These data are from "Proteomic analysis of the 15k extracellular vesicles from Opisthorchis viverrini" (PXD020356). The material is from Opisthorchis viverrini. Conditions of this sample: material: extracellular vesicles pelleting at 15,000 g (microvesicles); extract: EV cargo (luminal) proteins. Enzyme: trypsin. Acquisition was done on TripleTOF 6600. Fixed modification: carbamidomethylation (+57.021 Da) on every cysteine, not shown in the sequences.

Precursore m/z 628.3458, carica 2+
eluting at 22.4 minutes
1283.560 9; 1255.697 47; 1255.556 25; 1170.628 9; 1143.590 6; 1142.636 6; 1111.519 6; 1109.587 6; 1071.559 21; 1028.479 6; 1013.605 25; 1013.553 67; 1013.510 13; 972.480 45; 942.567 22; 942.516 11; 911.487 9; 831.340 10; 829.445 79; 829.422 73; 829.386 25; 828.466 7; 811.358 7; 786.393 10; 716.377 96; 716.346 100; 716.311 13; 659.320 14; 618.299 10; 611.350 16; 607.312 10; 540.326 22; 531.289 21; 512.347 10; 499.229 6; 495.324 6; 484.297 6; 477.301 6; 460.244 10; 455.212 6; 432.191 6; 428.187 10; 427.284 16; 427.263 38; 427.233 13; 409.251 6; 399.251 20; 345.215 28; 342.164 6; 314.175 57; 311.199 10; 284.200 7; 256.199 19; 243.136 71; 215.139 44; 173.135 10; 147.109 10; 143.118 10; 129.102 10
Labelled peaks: 345.215 is y(3) +PTK, 460.244 is y(4) +D, 716.346 is y(7) +GQA, 829.445 is y(8) +I, 942.516 is y(9) +L, 1013.553 is y(10) +A, 243.136 is b(2) +LE, 314.175 is b(3) +A, 427.263 is b(4) +L, 911.487 is b(9), 1109.587 is b(11) +PT, 129.102 is y(1)-H2O, 409.251 is b(4)-H2O, 215.139 is a(2), 1255.697 is parent, 284.200 is int. LIG
ID: LEALIGQADPTK (99%)
Molecular formula: C55H94N14O19
Monoisotopic mass: 1254.6820 Da
Intensity explained: 46%
Backbone bonds with an ion: 7 of 11
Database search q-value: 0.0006
Precursor neutral mass: 1254.677 Da
Residues the ladder does not order: L1-E2, G6-A8, P10-T11